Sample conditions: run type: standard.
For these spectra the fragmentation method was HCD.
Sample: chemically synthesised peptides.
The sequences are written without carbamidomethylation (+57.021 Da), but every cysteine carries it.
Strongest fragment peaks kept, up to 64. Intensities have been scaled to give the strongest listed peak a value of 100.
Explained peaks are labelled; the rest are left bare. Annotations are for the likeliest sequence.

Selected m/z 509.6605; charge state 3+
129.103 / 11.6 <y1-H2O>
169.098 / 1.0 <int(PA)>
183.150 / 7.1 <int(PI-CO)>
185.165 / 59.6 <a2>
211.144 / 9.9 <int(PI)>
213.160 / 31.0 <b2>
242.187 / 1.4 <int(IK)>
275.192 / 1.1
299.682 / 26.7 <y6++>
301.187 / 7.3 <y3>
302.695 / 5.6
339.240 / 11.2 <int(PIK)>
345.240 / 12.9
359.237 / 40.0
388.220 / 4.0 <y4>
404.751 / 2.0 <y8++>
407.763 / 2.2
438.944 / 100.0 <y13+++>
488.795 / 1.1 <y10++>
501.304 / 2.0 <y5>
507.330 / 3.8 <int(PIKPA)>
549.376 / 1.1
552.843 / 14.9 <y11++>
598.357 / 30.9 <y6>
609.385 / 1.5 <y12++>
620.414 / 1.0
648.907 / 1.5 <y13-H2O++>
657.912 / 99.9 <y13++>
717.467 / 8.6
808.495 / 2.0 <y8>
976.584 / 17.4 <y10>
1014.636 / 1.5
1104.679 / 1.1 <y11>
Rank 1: LVPIKPAPLPLSPGK
Estimated probability: 99%
Other possibilities: n/a
Monoisotopic mass: 1525.9596 Da; Cleavages seen: 9 of 14; Measured neutral mass: 1525.960 Da; Stretches of unproven order: L1-V2, P6-A7, P8-L9, P13-K15